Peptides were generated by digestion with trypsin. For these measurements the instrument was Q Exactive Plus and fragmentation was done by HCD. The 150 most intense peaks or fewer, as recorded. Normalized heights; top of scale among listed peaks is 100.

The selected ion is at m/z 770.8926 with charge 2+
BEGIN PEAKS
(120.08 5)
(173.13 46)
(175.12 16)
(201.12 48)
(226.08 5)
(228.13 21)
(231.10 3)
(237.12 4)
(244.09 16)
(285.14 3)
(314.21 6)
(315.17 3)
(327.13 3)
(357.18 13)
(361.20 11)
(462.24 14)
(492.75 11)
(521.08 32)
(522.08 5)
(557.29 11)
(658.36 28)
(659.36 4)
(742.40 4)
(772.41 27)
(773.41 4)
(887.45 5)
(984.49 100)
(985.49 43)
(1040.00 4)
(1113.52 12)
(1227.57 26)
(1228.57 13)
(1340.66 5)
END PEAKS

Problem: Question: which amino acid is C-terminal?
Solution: The residue is arginine (R).

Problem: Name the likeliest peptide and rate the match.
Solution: SLLNEPDNPVTWR
Confidence: 0.99
Other possibilities: none in contention

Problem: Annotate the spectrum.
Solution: 173.13 -> a2, 175.12 -> y1, 201.12 -> b2, 226.08 -> internal NE-H2O, 228.13 -> internal LN, 244.09 -> internal NE, 314.21 -> b3, 327.13 -> internal PDN, 357.18 -> internal LNE, 361.20 -> y2, 462.24 -> y3, 492.75 -> y8²⁺, 557.29 -> b5, 658.36 -> y5, 659.36 -> y5+i, 984.49 -> y8, 985.49 -> y8+i, 1113.52 -> y9, 1227.57 -> y10, 1340.66 -> y11